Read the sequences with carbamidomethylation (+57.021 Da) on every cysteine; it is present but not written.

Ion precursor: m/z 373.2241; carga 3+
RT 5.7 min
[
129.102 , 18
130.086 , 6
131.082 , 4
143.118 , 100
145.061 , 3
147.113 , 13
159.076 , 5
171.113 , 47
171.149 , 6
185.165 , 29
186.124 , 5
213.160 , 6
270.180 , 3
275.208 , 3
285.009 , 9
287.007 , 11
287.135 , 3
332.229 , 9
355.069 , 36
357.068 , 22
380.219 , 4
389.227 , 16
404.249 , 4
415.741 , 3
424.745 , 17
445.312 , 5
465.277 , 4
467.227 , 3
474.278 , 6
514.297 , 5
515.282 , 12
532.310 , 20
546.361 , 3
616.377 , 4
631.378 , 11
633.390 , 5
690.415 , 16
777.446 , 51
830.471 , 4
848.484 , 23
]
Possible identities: {"AVVASGSTLGKK": "99%"}
Modifications: none
Molecular formula: C48H88N14O16
Precursor error: +0.2 ppm
Cleavages seen: 10 of 11
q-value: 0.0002
Source protein: Adenylate kinase (ak2, A0A2B4RS52)
Location: 76-87
Species: Stylophora pistillata
Order not fixed by the main ion series: A1-V2
Fragment matches:
[
129.102 , 18 (y1-H2O+)
130.086 , 6 (y1-NH3+)
131.082 , 4 (int. AS-CO)
143.118 , 100 (a2+)
145.061 , 3 (int. SG)
147.113 , 13 (y1+)
159.076 , 5 (int. AS)
171.113 , 47 (b2+)
171.149 , 6 (?)
185.165 , 29 (?)
186.124 , 5 (int. GK)
213.160 , 6 (?)
270.180 , 3 (b3+)
275.208 , 3 (y2+)
285.009 , 9 (?)
287.007 , 11 (?)
287.135 , 3 (?)
332.229 , 9 (y3+)
355.069 , 36 (?)
357.068 , 22 (?)
380.219 , 4 (y8-H2O++)
389.227 , 16 (y8++)
404.249 , 4 (?)
415.741 , 3 (y9-H2O++)
424.745 , 17 (y9++)
445.312 , 5 (y4+)
465.277 , 4 (y10-H2O++)
467.227 , 3 (?)
474.278 , 6 (y10++)
514.297 , 5 (?)
515.282 , 12 (?)
532.310 , 20 (?)
546.361 , 3 (y5+)
616.377 , 4 (?)
631.378 , 11 (?)
633.390 , 5 (y6+)
690.415 , 16 (y7+)
777.446 , 51 (y8+)
830.471 , 4 (y9-H2O+)
848.484 , 23 (y9+)
]

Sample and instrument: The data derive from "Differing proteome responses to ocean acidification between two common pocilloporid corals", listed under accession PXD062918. The sample was sourced from Stylophora pistillata. The sample: material: whole body tissue; treatment: seawater pCO2 ~480 ppm (control); time: 62 days; medium: seawater at 28 C; method: Q Exactive HF, label-free. Enzyme: trypsin. The data were collected using HCD fragmentation.